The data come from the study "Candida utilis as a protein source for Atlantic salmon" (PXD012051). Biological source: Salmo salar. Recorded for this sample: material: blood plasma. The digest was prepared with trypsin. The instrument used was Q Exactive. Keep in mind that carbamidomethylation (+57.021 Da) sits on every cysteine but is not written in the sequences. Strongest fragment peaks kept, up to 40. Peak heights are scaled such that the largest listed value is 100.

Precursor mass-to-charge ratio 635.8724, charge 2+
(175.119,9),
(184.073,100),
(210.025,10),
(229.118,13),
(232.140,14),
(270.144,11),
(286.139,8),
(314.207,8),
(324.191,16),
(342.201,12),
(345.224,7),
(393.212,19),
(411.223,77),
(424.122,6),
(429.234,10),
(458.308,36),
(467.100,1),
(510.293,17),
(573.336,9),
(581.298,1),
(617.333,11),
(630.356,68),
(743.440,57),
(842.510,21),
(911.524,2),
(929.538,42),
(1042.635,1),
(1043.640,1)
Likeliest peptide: (fo)-ISLSVLGDILGR
ID confidence: 0.85
Runners-up: IS(fo)LSVLGDILGR (0.05)
The site of the modification is ambiguous.
Chemical formula: C56H99N15O18 | Intensity explained: 72% | Cleavages seen: 10 of 11 | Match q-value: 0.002 | Observed mass: 1269.730 Da
What each peak is (best match): 175.12: y1, 229.12: b2, 232.14: y2, 286.14: int(LGD), 314.21: a3, 324.19: b3-H2O, 342.20: b3, 345.22: y3, 411.22: b4-H2O, 429.23: b4, 458.31: y4, 510.29: b5-H2O, 573.34: y5, 630.36: y6, 743.44: y7, 842.51: y8, 911.52: y9-H2O, 929.54: y9